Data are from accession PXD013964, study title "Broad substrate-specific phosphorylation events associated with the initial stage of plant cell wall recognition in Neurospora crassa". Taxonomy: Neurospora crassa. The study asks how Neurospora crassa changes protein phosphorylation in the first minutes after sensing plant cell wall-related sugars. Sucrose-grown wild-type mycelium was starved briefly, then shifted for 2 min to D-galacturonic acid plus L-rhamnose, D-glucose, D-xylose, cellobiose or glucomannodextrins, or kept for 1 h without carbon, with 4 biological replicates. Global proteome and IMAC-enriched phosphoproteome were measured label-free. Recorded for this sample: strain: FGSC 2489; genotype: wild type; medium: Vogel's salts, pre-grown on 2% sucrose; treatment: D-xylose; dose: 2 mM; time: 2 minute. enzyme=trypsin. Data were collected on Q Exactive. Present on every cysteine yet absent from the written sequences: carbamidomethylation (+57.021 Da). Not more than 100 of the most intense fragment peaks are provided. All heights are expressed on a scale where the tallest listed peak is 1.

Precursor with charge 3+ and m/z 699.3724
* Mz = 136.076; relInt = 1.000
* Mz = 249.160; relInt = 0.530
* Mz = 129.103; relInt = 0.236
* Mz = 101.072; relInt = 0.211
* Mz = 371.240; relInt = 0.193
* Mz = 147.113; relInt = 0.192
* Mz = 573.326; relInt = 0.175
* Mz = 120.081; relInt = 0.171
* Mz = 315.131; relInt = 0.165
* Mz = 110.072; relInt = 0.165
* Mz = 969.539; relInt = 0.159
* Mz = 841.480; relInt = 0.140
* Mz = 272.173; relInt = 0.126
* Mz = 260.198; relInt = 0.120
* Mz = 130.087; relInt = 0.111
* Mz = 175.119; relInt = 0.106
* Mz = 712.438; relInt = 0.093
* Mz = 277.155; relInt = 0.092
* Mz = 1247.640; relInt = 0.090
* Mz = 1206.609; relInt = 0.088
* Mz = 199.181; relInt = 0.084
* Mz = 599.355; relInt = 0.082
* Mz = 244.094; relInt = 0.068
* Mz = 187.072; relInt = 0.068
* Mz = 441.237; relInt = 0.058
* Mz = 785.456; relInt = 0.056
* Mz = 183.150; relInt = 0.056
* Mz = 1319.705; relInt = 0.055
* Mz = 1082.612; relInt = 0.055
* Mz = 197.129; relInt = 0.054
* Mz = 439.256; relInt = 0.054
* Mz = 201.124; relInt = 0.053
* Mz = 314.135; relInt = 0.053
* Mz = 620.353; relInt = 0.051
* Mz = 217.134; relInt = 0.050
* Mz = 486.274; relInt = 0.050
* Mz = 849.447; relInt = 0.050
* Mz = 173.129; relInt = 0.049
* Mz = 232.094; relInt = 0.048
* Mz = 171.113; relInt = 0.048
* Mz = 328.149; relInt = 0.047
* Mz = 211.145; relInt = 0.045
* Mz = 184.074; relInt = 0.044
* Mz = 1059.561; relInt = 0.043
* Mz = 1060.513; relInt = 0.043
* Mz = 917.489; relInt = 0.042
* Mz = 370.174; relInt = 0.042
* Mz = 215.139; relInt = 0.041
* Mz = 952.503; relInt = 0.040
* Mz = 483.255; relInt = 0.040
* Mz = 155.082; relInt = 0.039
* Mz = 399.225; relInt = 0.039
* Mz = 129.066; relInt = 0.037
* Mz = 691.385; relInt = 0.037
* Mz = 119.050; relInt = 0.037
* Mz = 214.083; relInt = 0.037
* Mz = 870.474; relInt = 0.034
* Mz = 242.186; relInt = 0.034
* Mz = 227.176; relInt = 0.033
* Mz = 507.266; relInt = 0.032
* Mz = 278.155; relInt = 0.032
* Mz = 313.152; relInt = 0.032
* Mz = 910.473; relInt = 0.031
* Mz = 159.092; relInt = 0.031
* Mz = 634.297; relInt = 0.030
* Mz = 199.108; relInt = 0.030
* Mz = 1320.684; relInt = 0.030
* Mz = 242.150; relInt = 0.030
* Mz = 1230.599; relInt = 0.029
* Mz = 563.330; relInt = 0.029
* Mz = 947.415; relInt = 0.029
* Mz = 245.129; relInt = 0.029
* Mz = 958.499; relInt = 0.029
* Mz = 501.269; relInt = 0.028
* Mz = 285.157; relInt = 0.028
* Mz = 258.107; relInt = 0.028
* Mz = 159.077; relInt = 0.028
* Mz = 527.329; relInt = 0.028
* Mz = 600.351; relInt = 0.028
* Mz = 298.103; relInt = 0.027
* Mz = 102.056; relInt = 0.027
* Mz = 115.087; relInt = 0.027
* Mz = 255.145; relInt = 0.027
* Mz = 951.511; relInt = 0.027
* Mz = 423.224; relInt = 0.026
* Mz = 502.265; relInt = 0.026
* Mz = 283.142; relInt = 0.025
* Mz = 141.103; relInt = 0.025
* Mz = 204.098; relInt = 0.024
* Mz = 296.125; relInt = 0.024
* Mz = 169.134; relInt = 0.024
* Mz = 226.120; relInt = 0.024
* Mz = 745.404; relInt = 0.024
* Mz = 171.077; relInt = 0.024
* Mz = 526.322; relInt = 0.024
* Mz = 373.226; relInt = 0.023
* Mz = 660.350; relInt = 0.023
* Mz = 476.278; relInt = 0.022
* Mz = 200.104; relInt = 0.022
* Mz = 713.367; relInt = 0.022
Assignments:
102.056 → imm(E)
120.081 → imm(F)
129.103 → y1-H2O
130.087 → y1-NH3
136.076 → imm(Y)
147.113 → y1
214.083 → int SGS-H2O
232.094 → int SGS
242.186 → y2-H2O
249.160 → a2
260.198 → y2
277.155 → b2
278.155 → y5-H2O++
296.125 → int PSE-H2O
314.135 → int PSE
476.278 → y4
573.326 → y5
660.350 → y11++
745.404 → y13++
910.473 → y17++
958.499 → y8
1059.561 → y9
1206.609 → y10
1319.705 → y11
Plausible peptides: {"YLSGSVGLIFTNRDPSEIK": "99%"}
Modified residues: none
Monoisotopic mass: 2095.0950 Da
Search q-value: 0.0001
Protein match: Ribosome assembly factor mrt4 (mrt4, Q7S302)
Observed mass: 2095.095 Da